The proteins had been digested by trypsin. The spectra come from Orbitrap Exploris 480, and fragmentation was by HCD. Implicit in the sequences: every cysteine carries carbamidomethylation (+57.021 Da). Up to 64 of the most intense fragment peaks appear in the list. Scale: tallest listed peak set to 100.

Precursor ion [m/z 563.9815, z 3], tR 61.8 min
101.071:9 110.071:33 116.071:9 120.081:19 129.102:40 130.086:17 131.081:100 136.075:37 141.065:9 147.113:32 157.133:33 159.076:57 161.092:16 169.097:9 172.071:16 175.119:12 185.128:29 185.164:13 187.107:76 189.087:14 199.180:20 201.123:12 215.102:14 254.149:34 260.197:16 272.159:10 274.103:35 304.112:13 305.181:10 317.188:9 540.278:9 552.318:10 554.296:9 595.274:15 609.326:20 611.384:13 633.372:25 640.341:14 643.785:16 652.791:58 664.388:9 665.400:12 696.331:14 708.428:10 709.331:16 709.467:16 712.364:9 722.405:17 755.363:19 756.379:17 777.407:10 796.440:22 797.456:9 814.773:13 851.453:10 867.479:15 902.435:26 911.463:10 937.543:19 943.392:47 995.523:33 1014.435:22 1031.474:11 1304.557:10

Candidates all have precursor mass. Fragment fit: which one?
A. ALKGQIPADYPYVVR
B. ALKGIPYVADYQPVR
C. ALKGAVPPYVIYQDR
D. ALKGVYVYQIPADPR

Candidate A.

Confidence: very strong, 99%
Peak assignments: imm Q 101.071, imm Y 136.075, a2 157.133, y1 175.119, b2 185.128, y5^2 317.188, y9^2 540.278, b6 611.384, y5 633.372, b7 708.428, y6 796.440, y7 911.463
Another precursor seems to contribute: GTLIDGTEFDSSYKR (3+, m/z 563.61): b2 159.076, b3 272.159, y5 640.341, y6 755.363, y7 902.435, y8 1031.474